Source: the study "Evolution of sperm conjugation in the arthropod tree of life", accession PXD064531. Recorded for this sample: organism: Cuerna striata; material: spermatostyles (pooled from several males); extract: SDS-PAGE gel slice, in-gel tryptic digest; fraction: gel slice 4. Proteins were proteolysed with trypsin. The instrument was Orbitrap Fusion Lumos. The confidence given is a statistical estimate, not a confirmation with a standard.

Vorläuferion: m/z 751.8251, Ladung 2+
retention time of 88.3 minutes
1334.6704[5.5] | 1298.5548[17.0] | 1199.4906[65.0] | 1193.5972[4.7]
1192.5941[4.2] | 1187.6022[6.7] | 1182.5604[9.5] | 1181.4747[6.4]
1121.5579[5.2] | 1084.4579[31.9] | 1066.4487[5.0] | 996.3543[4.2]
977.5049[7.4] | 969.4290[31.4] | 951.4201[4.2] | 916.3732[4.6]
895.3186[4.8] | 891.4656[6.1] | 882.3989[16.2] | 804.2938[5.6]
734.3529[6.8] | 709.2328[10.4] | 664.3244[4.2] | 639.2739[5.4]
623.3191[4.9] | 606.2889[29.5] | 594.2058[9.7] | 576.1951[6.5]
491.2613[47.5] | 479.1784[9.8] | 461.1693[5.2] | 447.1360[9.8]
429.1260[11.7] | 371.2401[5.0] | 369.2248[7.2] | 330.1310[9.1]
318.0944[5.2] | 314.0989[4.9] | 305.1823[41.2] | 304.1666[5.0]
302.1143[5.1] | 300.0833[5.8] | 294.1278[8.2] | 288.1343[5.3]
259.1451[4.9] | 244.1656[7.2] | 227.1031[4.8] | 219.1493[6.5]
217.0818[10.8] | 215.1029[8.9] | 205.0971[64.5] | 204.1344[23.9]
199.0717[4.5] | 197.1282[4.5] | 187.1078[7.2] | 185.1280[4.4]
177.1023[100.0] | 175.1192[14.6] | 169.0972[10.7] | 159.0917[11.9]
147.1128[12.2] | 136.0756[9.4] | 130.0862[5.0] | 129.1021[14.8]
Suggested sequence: GFVDDSEFDWTGK
Estimated probability: 99%
Modified residues: none; Elemental formula: C68H91N15O24; Theoretical neutral mass: 1501.6361 Da; Cleavages seen: 10 of 12; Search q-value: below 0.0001; Neutral mass: 1501.636 Da
Peak labels:
1334.6704[5.5] [?] | 1298.5548[17.0] [y11] | 1199.4906[65.0] [y10] | 1193.5972[4.7] [?]
1192.5941[4.2] [?] | 1187.6022[6.7] [?] | 1182.5604[9.5] [?] | 1181.4747[6.4] [y10-H2O]
1121.5579[5.2] [?] | 1084.4579[31.9] [y9] | 1066.4487[5.0] [y9-H2O] | 996.3543[4.2] [?]
977.5049[7.4] [?] | 969.4290[31.4] [y8] | 951.4201[4.2] [y8-H2O] | 916.3732[4.6] [?]
895.3186[4.8] [?] | 891.4656[6.1] [?] | 882.3989[16.2] [y7] | 804.2938[5.6] [?]
734.3529[6.8] [?] | 709.2328[10.4] [?] | 664.3244[4.2] [?] | 639.2739[5.4] [?]
623.3191[4.9] [?] | 606.2889[29.5] [y5] | 594.2058[9.7] [?] | 576.1951[6.5] [?]
491.2613[47.5] [y4] | 479.1784[9.8] [int(DSEF)] | 461.1693[5.2] [?] | 447.1360[9.8] [int(DDSE)]
429.1260[11.7] [?] | 371.2401[5.0] [?] | 369.2248[7.2] [?] | 330.1310[9.1] [int(VDD)]
318.0944[5.2] [int(DDS)] | 314.0989[4.9] [?] | 305.1823[41.2] [y3] | 304.1666[5.0] [b3]
302.1143[5.1] [int(DW)] | 300.0833[5.8] [int(DDS-H2O)] | 294.1278[8.2] [?] | 288.1343[5.3] [int(WT)]
259.1451[4.9] [?] | 244.1656[7.2] [?] | 227.1031[4.8] [?] | 219.1493[6.5] [?]
217.0818[10.8] [int(SE)] | 215.1029[8.9] [int(VD)] | 205.0971[64.5] [b2] | 204.1344[23.9] [y2]
199.0717[4.5] [int(SE-H2O)] | 197.1282[4.5] [?] | 187.1078[7.2] [y2-NH3] | 185.1280[4.4] [?]
177.1023[100.0] [a2] | 175.1192[14.6] [?] | 169.0972[10.7] [?] | 159.0917[11.9] [imm. W]
147.1128[12.2] [y1] | 136.0756[9.4] [?] | 130.0862[5.0] [y1-NH3] | 129.1021[14.8] [y1-H2O]